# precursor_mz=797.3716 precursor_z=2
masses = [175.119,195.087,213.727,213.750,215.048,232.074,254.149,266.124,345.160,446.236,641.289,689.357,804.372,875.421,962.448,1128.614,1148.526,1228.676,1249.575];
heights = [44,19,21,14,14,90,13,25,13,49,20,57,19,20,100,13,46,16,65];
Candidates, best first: {"AC(+57.02)ITWSADKDEAAR": 0.99}
Mods: carbamidomethylation on C2
Calculated mass: 1592.7253 Da
Error: +2.1 ppm
Share of listed intensity explained: 76%
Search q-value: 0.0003
Residues the ladder does not order: A1-C2, T4-W5, K9-D10, E11-A13
Peak assignments:
962.448  y9
232.074  b2
1249.575  y11
689.357  y6
446.236  y4
1148.526  b10
175.119  y1
875.421  y8
804.372  y7
345.160  b3

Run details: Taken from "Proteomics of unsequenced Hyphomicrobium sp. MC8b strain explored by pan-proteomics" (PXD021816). Sample source (organism): Hyphomicrobium sp. MC8b. Sample details: strain: MC8b; material: cells; medium: mineral minimal medium; time: exponential phase; genome: PRJEB40967. The digesting enzyme was trypsin. What were the spectra measured on? Q Exactive HF.